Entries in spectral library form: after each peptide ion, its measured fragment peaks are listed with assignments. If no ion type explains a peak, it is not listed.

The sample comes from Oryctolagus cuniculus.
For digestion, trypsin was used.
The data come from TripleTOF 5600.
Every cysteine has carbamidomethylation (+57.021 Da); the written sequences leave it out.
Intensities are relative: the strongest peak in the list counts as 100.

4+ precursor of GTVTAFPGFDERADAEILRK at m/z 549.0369
mz=120.0811 | intensity=100 | id=Imm-F
mz=129.1024 | intensity=9 | id=y1-H2O
mz=131.0817 | intensity=15 | id=a2
mz=141.0661 | intensity=13 | id=b2-H2O
mz=159.0780 | intensity=14 | id=b2
mz=240.1346 | intensity=22 | id=b3-H2O
mz=286.1845 | intensity=21 | id=y2-NH3
mz=302.1510 | intensity=11 | id=int FPG
mz=399.2674 | intensity=13 | id=y3-NH3
mz=416.3008 | intensity=15 | id=y3
mz=417.1756 | intensity=22 | id=int PGFD
mz=472.2165 | intensity=17 | id=int DERA
mz=529.3871 | intensity=25 | id=y4
mz=536.3151 | intensity=11 | id=y9++
mz=600.8358 | intensity=56 | id=y10++
mz=658.3455 | intensity=12 | id=y11++
mz=658.4301 | intensity=9 | id=y5
mz=729.4662 | intensity=48 | id=y6
mz=799.9265 | intensity=9 | id=y14-H2O++
mz=844.4858 | intensity=11 | id=y7
mz=915.5148 | intensity=30 | id=y8
mz=1462.7656 | intensity=11 | id=y12
mz=1519.7880 | intensity=87 | id=y13
mz=1599.8278 | intensity=12 | id=y14-NH3
mz=1616.8352 | intensity=21 | id=y14
mz=1763.9167 | intensity=15 | id=y15
Confidence: 99%

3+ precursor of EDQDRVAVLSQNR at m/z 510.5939
mz=102.0542 | intensity=8 | id=a1
mz=112.0882 | intensity=6 | id=Imm-R-NH3
mz=175.1185 | intensity=10 | id=y1
mz=198.0864 | intensity=5 | id=int SQ-H2O
mz=216.0980 | intensity=9 | id=int SQ
mz=227.0686 | intensity=13 | id=b2-H2O
mz=272.1331 | intensity=14 | id=y2-NH3
mz=355.1231 | intensity=10 | id=b3-H2O
mz=417.2225 | intensity=13 | id=y3
mz=486.2353 | intensity=5 | id=y4-H2O
mz=487.2341 | intensity=11 | id=y4-NH3
mz=504.2512 | intensity=100 | id=y4
mz=513.3016 | intensity=10 | id=y9-NH3++
mz=599.3208 | intensity=8 | id=y5-H2O
mz=600.3103 | intensity=9 | id=y5-NH3
mz=617.3382 | intensity=81 | id=y5
mz=626.2496 | intensity=43 | id=b5-H2O
mz=643.3472 | intensity=18 | id=y11++
mz=644.2609 | intensity=16 | id=b5
mz=700.8691 | intensity=6 | id=y12++
mz=716.4105 | intensity=27 | id=y6
mz=725.3181 | intensity=29 | id=b6-H2O
mz=743.3346 | intensity=9 | id=b6
mz=786.3740 | intensity=14 | id=a7
mz=787.4338 | intensity=17 | id=y7
mz=796.3633 | intensity=44 | id=b7-H2O
mz=814.3685 | intensity=33 | id=b7
mz=885.4401 | intensity=21 | id=a8
mz=895.4363 | intensity=23 | id=b8-H2O
mz=913.4346 | intensity=16 | id=b8
Confidence: 99%

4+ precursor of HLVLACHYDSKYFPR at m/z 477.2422
mz=110.0718 | intensity=100 | id=Imm-H
mz=120.0803 | intensity=18 | id=Imm-F
mz=133.0424 | intensity=8 | id=Imm-C(cam)
mz=136.0760 | intensity=45 | id=Imm-Y
mz=158.0921 | intensity=14 | id=y1-NH3
mz=175.1190 | intensity=35 | id=y1
mz=213.1593 | intensity=15 | id=int LV
mz=223.1524 | intensity=48 | id=a2
mz=251.1478 | intensity=55 | id=b2
mz=255.1437 | intensity=22 | id=y2-NH3
mz=272.1740 | intensity=29 | id=y2
mz=273.1331 | intensity=13 | id=int HY-CO
mz=283.1465 | intensity=10 | id=y4-NH3++
mz=298.0952 | intensity=8 | id=int CH
mz=301.1308 | intensity=17 | id=int HY
mz=332.2082 | intensity=29 | id=b3-H2O
mz=345.1573 | intensity=9 | id=int LAC
mz=350.2199 | intensity=24 | id=b3
mz=369.1343 | intensity=10 | id=int ACH
mz=402.2132 | intensity=10 | id=y3-NH3
mz=416.1574 | intensity=7 | id=int HYD
mz=419.2356 | intensity=30 | id=y3
mz=461.1615 | intensity=9 | id=int CHY
mz=463.3032 | intensity=8 | id=b4
mz=576.1853 | intensity=12 | id=int CHYD
mz=582.3023 | intensity=68 | id=y4
mz=694.3703 | intensity=10 | id=b6
mz=797.4200 | intensity=16 | id=y6
mz=912.4573 | intensity=15 | id=y7
Confidence: 99%

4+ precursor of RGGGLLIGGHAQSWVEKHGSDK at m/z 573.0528
mz=110.0704 | intensity=68 | id=Imm-H
mz=129.1011 | intensity=27 | id=y1-H2O
mz=159.0910 | intensity=23 | id=Imm-W
mz=195.0864 | intensity=24 | id=y4-NH3++
mz=252.1080 | intensity=30 | id=int GGH
mz=262.1392 | intensity=14 | id=y2
mz=284.1961 | intensity=11 | id=int GLL
mz=300.1773 | intensity=13 | id=a4
mz=323.1443 | intensity=20 | id=int GGHA
mz=328.1721 | intensity=31 | id=b4
mz=349.1721 | intensity=12 | id=y3
mz=397.1450 | intensity=24 | id=int HGSD
mz=406.1929 | intensity=35 | id=y4
mz=413.2616 | intensity=92 | id=a5
mz=424.2292 | intensity=13 | id=b5-NH3
mz=441.2566 | intensity=85 | id=b5
mz=525.2410 | intensity=21 | id=y5-H2O
mz=526.3463 | intensity=100 | id=a6
mz=543.2532 | intensity=50 | id=y5
mz=554.3412 | intensity=94 | id=b6
mz=639.4269 | intensity=28 | id=a7
mz=667.4226 | intensity=19 | id=b7
mz=671.3495 | intensity=24 | id=y6
mz=724.4474 | intensity=17 | id=b8
mz=753.4741 | intensity=36 | id=a9
mz=781.4690 | intensity=82 | id=b9
mz=800.3900 | intensity=21 | id=y7
mz=890.5322 | intensity=17 | id=a10
mz=899.4617 | intensity=19 | id=y8
mz=918.5265 | intensity=31 | id=b10
mz=989.5638 | intensity=17 | id=b11
mz=1117.6227 | intensity=12 | id=b12
mz=1172.5729 | intensity=10 | id=y10
mz=1186.6456 | intensity=11 | id=b13-H2O
mz=1204.6569 | intensity=10 | id=b13
Confidence: 99%